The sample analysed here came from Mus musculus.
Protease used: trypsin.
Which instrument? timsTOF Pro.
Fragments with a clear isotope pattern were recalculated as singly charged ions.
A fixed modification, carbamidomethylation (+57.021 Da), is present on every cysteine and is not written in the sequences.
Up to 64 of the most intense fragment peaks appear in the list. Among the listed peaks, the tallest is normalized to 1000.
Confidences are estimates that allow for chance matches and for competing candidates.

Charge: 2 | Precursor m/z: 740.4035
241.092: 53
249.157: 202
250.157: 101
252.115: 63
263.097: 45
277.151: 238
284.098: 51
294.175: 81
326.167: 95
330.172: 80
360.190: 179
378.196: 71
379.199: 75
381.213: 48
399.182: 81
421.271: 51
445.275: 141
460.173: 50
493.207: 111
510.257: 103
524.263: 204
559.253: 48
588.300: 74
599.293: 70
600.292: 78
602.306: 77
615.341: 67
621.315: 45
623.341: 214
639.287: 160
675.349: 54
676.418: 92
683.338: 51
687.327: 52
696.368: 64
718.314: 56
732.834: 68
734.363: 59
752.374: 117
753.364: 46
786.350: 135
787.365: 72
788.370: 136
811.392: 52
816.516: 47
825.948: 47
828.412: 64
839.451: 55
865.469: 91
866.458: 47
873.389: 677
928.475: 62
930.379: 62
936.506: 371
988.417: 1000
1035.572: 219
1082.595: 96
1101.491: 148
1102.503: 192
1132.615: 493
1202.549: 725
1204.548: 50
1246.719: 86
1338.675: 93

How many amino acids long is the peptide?
The peptide is 13 residues long.

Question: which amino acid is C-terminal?
K = lysine.

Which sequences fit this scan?
* FSIPVALQ[Deamidated]LESFK	99%

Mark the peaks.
{"y_3+": 381.213, "y_4+": 510.257, "y_5+": 623.341, "y_6+": 752.374, "y_7+": 865.469, "y_8+": 936.506, "y_9+": 1035.572, "y_10+": 1132.615, "b_6+": 615.341, "y_2-NH3+": 277.151, "y_6-H2O+": 734.363}

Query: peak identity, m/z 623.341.
Ion: y_5+. m/z: 623.341. Corresponds to the last 5 residues (LESFK), charge 1+.

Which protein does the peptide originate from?
Serine (or cysteine) peptidase inhibitor, clade A (alpha-1 antiproteinase, antitrypsin), member 16 (Serpina16, D3Z660), residues 307 to 319.